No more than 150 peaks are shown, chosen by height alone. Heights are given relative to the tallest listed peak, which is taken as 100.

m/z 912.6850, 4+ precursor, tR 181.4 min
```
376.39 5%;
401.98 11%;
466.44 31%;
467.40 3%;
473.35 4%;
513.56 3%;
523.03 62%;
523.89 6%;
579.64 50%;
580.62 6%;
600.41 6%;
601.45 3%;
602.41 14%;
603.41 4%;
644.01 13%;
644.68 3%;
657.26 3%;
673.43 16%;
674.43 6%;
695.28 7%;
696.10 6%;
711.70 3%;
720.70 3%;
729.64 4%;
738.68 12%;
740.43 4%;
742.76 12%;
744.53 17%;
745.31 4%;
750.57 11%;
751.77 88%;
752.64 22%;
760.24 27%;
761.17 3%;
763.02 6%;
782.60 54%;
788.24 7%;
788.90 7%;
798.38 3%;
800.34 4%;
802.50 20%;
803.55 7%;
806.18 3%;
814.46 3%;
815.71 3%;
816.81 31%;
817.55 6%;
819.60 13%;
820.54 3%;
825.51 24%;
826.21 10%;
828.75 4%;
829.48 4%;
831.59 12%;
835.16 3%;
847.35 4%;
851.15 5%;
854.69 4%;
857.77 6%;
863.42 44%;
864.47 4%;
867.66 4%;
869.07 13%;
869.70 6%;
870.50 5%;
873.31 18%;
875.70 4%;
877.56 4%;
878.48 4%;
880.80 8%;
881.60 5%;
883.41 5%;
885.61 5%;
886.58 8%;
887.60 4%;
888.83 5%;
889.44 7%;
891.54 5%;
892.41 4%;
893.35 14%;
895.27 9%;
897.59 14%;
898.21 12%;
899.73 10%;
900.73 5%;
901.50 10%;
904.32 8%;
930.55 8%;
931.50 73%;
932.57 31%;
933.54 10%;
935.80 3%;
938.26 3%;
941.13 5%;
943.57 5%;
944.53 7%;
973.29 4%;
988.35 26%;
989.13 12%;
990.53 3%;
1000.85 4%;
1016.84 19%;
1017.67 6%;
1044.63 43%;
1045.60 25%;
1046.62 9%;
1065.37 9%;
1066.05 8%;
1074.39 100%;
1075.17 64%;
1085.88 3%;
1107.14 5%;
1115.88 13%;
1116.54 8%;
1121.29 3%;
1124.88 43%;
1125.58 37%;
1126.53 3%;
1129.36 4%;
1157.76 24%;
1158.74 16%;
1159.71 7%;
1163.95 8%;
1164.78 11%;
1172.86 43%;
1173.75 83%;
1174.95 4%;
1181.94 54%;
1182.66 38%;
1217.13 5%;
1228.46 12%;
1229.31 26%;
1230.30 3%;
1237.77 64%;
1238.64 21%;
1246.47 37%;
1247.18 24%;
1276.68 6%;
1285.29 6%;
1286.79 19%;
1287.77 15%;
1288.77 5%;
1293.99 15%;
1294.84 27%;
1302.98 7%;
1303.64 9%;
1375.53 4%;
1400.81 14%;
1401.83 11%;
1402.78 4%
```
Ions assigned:
* 376.39 = y1 +K(+229.16)
* 600.41 = y3 +SH
* 930.55 = y14(2+)
* 988.35 = y15(2+) +D
* 1074.39 = y17(2+) +N(+0.98)G
* 1124.88 = y18(2+) +T
* 1181.94 = y19(2+) +N
* 1246.47 = y20(2+) +E
* 869.07 = y21(3+) +L
* 473.35 = b3 +(+229.16)-TAA
* 602.41 = b4 +E
* 673.43 = b5 +A
* 802.50 = b6 +E
* 931.50 = b7 +E
* 1044.63 = b8 +I
* 1157.76 = b9 +L
* 1286.79 = b10 +E
* 1400.81 = b11 +N
* 895.27 = b15(2+)
* 601.45 = y3 iso1
* 603.41 = b4 iso1
* 674.43 = b5 iso1
* 803.55 = b6 iso1
* 932.57 = b7 iso1
* 1045.60 = b8 iso1
* 1158.74 = b9 iso1
* 1287.77 = b10 iso1
* 1401.83 = b11 iso1
Ranked matches:
#1 (+229.16)-TAAEAEEILENTN(+0.98)GDDLIEDDEMEGISHK(+229.16)	35%

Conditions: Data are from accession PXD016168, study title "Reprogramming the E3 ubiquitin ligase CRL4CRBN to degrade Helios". Taxon: Homo sapiens. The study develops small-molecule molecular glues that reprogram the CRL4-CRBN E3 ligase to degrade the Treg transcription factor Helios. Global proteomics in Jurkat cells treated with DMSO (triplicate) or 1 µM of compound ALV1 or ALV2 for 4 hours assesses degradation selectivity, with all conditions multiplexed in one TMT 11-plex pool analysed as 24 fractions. The protein sample was treated with trypsin for digestion. MS instrument: Orbitrap Fusion Lumos | fragmentation: CID. Fragment masses are of low resolution, good to about 0.5 m/z.